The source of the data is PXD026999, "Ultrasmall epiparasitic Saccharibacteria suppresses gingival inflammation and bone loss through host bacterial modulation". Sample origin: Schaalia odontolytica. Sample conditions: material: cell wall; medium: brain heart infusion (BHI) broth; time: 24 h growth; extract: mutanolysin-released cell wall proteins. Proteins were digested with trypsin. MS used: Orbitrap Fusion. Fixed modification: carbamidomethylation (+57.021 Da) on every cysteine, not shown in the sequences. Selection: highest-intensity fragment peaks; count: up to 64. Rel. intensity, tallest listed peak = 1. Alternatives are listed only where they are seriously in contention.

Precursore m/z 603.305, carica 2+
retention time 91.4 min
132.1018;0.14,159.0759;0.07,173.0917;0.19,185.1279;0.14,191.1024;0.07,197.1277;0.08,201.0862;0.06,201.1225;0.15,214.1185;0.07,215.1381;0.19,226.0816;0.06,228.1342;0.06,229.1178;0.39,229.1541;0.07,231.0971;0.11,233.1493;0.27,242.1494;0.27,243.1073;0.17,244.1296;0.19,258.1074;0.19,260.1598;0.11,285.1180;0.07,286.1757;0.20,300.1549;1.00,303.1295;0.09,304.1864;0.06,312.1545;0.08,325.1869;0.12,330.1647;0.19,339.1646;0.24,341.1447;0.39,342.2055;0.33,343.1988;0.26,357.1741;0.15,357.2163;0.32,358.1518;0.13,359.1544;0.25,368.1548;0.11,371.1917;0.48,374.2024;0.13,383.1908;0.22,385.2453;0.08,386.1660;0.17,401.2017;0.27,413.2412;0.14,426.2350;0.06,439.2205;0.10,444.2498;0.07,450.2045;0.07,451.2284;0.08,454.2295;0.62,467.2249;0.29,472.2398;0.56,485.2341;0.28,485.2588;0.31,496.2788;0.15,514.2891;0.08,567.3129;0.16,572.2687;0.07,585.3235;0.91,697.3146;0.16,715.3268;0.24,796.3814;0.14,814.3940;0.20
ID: GSGTTVTEVNQL
Conf.: 0.90
Modifications: none
Formula: C49H84N14O21
Share of listed intensity explained: 14%
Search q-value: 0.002
Protein: Signal recognition particle protein (ffh, A0A857AB05)
Location: 405-416
Species: Schaalia odontolytica
Peptide ends: one end was not made by the enzyme
Peaks accounted for:
132.1018: y1
242.1494: y2-H2O
260.1598: y2
285.1180: b4-H2O
303.1295: b4
357.1741: y3-NH3
374.2024: y3
386.1660: b5-H2O
485.2341: b6-H2O
715.3268: b8-H2O
814.3940: b9-H2O